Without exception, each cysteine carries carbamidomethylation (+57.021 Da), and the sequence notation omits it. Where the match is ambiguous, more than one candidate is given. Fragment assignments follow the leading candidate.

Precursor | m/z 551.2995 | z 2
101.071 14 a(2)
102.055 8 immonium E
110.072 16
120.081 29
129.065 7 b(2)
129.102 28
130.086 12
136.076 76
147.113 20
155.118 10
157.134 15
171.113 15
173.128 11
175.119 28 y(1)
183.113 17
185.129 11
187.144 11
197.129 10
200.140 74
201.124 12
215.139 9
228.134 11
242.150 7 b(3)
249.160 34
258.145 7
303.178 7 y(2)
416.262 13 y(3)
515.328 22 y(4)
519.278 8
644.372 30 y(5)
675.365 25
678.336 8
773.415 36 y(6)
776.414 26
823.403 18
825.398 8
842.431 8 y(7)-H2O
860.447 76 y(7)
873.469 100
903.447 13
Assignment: GALSEEVLQR (near certain, 99%)
Mods: none | Calculated monoisotopic mass: 1100.5826 Da | Precursor error: +1.7 ppm | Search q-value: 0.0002 | Organism: Trypanosoma brucei | Observed mass: 1100.584 Da | Residues whose order the peaks leave open: G1-A2

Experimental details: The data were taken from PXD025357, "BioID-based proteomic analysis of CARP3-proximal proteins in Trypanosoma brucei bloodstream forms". Species: Trypanosoma brucei. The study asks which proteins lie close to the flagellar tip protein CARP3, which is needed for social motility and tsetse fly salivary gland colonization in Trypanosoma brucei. Experimental condition: material: cells; time: bloodstream form. The protease used was trypsin. Instrument for these spectra: Q Exactive. Fragment m/z values are singly charged equivalents where a charge could be assigned, and as recorded otherwise.